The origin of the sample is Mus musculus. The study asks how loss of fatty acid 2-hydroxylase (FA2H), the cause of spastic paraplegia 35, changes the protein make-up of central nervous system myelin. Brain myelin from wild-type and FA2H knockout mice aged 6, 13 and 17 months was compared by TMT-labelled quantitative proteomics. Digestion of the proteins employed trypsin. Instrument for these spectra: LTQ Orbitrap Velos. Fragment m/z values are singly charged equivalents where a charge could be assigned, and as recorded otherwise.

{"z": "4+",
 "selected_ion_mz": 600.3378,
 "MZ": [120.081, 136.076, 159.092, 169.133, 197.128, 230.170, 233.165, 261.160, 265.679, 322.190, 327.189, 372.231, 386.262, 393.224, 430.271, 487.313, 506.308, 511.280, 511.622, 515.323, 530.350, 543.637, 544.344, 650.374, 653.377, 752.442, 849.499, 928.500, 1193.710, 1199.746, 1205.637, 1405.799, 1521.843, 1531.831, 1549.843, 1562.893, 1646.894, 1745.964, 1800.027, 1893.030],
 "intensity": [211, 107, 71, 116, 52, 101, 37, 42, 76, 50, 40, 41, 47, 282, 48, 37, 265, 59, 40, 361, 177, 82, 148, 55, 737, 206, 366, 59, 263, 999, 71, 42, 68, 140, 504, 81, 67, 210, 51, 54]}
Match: WK[TMT6plex]YEK[TMT6plex]PDGSPVFIAFR [99%]
Modifications: a TMT 6/10/11-plex tag on K2 and a TMT 6/10/11-plex tag on K5
Error: -1.2 ppm
Protein match: CD166 antigen (Alcam, Q61490)
Location: 56-71
Species: Mus musculus
Peak assignments: 120.081 imm. F, 136.076 imm. Y, 159.092 imm. W, 169.133 PV-CO internal, 197.128 PV internal, 230.170 whole tag, 233.165 FI-CO internal, 261.160 FI internal, 322.190 y2, 327.189 y5^2, 393.224 y3, 506.308 y4, 544.344 b2, 650.374 K[TMT6plex]YE internal, 653.377 y5, 752.442 y6, 849.499 y7, 1193.710 b5, 1205.637 y11, 1405.799 b7, 1521.843 a9, 1531.831 b9-H2O, 1549.843 b9, 1562.893 y12, 1646.894 b10, 1745.964 b11, 1893.030 b12